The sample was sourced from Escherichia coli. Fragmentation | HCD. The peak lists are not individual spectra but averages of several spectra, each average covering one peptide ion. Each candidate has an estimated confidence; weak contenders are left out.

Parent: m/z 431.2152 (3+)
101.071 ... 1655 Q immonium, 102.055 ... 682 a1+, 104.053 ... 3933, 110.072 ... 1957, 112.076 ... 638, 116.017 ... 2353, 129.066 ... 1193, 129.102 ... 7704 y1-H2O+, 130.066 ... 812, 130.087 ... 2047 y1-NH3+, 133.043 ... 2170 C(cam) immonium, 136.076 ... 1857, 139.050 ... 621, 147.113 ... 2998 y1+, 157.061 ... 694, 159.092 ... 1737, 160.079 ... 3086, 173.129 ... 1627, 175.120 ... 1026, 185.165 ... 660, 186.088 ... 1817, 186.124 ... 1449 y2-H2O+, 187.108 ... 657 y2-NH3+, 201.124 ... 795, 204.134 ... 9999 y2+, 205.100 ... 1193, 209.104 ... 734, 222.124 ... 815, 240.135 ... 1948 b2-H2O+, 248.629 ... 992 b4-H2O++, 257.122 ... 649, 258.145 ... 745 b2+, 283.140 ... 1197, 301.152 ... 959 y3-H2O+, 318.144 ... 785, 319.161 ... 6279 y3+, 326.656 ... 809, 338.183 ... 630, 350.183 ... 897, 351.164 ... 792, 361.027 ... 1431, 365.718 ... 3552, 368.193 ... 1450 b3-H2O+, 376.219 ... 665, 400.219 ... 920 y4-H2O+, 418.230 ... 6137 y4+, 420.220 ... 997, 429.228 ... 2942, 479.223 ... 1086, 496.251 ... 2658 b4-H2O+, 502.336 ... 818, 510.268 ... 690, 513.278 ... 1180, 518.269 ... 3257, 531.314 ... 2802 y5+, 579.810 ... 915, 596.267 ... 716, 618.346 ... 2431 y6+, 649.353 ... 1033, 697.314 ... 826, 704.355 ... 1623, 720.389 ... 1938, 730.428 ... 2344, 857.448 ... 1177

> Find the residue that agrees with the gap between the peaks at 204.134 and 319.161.
The difference is 115.027, which corresponds to aspartate (D), residue mass 115.027.

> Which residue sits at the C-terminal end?
The residue is lysine (K).

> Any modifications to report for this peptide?
Yes. The peptide carries the following: carbamidomethylation on C5.

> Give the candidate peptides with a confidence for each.
EKQQC(cam)SLVDGK
Assignment confidence: high
Not ruled out: none in contention

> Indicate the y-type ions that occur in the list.
y1, y2, y3, y4, y5 and y6.

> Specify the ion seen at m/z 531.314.
The annotation at m/z 531.314 is y5+, which stands for the last 5 residues (LVDGK), charge 1+.